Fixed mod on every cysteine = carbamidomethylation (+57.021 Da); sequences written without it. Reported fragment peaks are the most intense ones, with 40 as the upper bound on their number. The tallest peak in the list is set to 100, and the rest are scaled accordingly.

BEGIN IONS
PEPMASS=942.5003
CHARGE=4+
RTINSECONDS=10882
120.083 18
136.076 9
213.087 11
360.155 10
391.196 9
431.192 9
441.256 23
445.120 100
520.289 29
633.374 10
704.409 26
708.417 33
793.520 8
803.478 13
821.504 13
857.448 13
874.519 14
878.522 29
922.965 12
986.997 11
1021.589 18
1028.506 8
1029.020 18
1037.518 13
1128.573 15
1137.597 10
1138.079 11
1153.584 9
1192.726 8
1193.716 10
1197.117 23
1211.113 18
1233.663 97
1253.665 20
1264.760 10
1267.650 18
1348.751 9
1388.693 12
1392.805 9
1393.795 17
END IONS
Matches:
- YVRTWSFFLDLASLM(ox)PTDVVYVRLGPHTPTLR (prob. 60%)
Annotation:
| m/z | ion |
|---|---|
| 520.289 | b4 |
| 1388.693 | b23²⁺ |
| 803.478 | y7-H2O |
| 1392.805 | y12-NH3 |
| 120.083 | imm F |
| 136.076 | imm Y |

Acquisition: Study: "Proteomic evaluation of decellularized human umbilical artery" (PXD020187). The specimen is from Homo sapiens. Digestion enzyme: trypsin. Peptides were fragmented with HCD and the spectra were recorded on LTQ.